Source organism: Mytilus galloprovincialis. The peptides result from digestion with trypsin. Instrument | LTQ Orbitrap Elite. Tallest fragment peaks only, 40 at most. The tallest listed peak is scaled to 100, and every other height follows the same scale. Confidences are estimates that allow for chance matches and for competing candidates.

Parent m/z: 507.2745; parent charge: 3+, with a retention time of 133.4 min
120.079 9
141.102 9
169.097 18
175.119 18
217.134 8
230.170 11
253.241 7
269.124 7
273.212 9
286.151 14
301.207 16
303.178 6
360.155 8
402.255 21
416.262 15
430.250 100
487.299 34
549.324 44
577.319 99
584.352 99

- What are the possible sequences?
  1. (+229.16)-AEFPFDPAIQR | very high, 99%

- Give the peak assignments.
  120.08 -> F immonium; 141.10 -> PA-CO internal; 169.10 -> PA internal; 175.12 -> y1+; 230.17 -> whole tag; 273.21 -> a1+; 286.15 -> y2-NH3+; 301.21 -> b1+; 303.18 -> y2+; 360.16 -> PFD internal; 402.26 -> a2+; 416.26 -> y3+; 430.25 -> b2+; 487.30 -> y4+; 549.32 -> a3+; 577.32 -> b3+; 584.35 -> y5+

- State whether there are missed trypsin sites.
  No, none.